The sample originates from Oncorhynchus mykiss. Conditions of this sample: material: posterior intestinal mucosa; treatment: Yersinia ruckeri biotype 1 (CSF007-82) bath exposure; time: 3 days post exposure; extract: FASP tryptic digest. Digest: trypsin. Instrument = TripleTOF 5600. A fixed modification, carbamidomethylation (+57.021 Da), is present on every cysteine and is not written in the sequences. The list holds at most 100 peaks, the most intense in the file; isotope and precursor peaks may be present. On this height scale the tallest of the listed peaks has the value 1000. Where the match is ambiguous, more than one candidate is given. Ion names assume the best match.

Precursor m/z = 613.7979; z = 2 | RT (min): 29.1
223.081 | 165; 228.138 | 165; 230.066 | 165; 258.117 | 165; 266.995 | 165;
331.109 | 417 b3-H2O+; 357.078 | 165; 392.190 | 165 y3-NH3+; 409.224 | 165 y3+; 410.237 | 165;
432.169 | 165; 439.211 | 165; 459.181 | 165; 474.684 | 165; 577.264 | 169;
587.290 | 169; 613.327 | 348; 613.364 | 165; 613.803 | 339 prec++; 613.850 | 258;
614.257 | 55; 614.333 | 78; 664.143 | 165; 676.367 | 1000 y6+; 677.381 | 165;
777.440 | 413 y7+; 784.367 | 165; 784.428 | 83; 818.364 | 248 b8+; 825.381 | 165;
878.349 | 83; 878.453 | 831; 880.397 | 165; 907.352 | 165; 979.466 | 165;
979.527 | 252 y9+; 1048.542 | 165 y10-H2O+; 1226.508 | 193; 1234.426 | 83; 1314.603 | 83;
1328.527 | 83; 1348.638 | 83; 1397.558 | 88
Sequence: CSTTTPAVYAR (0.90)
Modified residues: only the fixed ones
Formula: C51H83N15O18S
Theoretical neutral mass: 1225.5761 Da
Precursor mass error: +4.2 ppm
Share of listed intensity explained: 35%
Protein match: chymotrypsin (A0A8C7P9Z0)
Position in protein: 279-289
Protein's organism: Oncorhynchus mykiss